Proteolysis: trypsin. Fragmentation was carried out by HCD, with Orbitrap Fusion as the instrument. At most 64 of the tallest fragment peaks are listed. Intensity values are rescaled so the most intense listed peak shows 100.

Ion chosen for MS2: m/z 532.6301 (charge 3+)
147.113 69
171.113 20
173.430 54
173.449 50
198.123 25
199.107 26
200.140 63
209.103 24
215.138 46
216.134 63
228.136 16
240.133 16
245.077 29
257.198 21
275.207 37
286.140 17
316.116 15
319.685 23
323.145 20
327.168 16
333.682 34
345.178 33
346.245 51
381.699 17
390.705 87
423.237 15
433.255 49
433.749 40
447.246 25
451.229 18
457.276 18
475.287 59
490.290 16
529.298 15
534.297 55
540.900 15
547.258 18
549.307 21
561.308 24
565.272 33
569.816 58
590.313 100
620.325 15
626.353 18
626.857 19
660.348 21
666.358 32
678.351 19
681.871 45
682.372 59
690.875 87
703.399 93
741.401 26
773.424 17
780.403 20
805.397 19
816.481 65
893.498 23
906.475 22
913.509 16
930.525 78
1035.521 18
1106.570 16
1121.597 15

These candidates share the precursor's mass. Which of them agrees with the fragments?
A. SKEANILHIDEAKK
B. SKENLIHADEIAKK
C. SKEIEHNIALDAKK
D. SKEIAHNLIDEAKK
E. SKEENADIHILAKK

Option: D; peptide: SKEIAHNLIDEAKK. Matched b and y ions per candidate: 14 for A, 10 for B, 8 for C, 22 for D and 7 for E.

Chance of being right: 0.99
Annotation: y1 = 147.11; b2-H2O = 198.12; b2-NH3 = 199.11; AK internal = 200.14; AH internal = 209.10; b2 = 216.13; NL internal = 228.14; DE internal = 245.08; y2-H2O = 257.20; y2 = 275.21; DEA internal = 316.12; AHN internal = 323.15; b3-H2O = 327.17; b6^2 = 333.68; b3 = 345.18; y3 = 346.25; b7-H2O^2 = 381.70; b7^2 = 390.71; b8^2 = 447.25; EIAH internal = 451.23; y4-H2O = 457.28; y4 = 475.29; b5 = 529.30; y9^2 = 534.30; b10^2 = 561.31; y10^2 = 569.82; y5 = 590.31; y11^2 = 626.35; y11^2 M+1 = 626.86; b6 = 666.36; y12-H2O^2 = 681.87; y12-NH3^2 = 682.37; y12^2 = 690.88; y6 = 703.40; b7 = 780.40; y7 = 816.48; y8-NH3 = 913.51; y8 = 930.53; b10 = 1121.60